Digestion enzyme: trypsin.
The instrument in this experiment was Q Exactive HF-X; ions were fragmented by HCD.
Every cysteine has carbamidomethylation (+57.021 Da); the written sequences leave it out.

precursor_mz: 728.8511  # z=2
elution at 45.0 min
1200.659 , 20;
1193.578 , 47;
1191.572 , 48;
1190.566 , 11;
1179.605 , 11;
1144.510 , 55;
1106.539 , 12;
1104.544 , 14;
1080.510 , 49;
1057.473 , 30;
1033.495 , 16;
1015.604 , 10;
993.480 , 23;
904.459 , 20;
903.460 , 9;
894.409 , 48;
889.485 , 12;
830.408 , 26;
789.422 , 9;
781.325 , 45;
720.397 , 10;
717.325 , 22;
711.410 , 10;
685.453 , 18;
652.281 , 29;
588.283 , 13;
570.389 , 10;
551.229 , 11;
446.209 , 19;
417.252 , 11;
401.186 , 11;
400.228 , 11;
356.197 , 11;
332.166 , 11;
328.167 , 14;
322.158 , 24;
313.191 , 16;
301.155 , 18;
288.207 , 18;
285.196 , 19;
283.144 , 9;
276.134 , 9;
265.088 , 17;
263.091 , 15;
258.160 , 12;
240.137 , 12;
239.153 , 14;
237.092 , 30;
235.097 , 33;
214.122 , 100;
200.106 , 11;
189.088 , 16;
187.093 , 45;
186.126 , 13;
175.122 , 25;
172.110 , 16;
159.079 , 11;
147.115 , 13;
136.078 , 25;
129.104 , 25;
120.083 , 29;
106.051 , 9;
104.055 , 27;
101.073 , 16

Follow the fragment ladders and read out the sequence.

With m/z 728.8511 and charge 2+, the precursor has a neutral mass of 1455.688 Da.

Stepping through the y ions from the C-terminus, beginning from water plus a proton (19.018):
y1 175.122: +156.104 = R
y2 322.158: +147.036 = M(+15.99)
y4 551.229: +229.071 = possibly D + N (order not shown)
y5 652.281: +101.052 = T
y6 781.325: +129.044 = E
y7 894.409: +113.084 = L/I
y8 1057.473: +163.064 = Y
y9 1144.510: +87.037 = S
The whole peptide (MH+) lies 312.18 above the last y ion, matching a gap consistent with R + R

b ladder as read from the N-terminus, with a proton (1.007) as the base:
b 214.122: +213.115 = possibly G + R, or N + V (order not shown)
b 313.191: +99.069 = V
b 400.228: +87.037 = S

Sequence with mass gaps: {213.115}VSYLET{229.071}M(+15.99)R. Read L as L or I.

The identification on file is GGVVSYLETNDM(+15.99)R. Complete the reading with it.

The gap of 213.115 is GGV, calculated 213.111.
The gap of 229.071 is ND, calculated 229.070.
Its calculated mass is 1455.666 Da, and the precursor gives 1455.688.

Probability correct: 99%
Peaks accounted for: 175.12 (y1) | 322.16 (y2) | 551.23 (y4) | 652.28 (y5) | 781.33 (y6) | 894.41 (y7) | 1057.47 (y8) | 1144.51 (y9) | 214.12 (b3) | 313.19 (b4) | 400.23 (b5) | 258.16 (y2-CH4SO) | 588.28 (y5-CH4SO) | 717.33 (y6-CH4SO) | 830.41 (y7-CH4SO) | 993.48 (y8-CH4SO) | 1080.51 (y9-CH4SO) | 186.13 (a3) | 285.20 (a4) | 104.06 (imm. M) | 136.08 (imm. Y)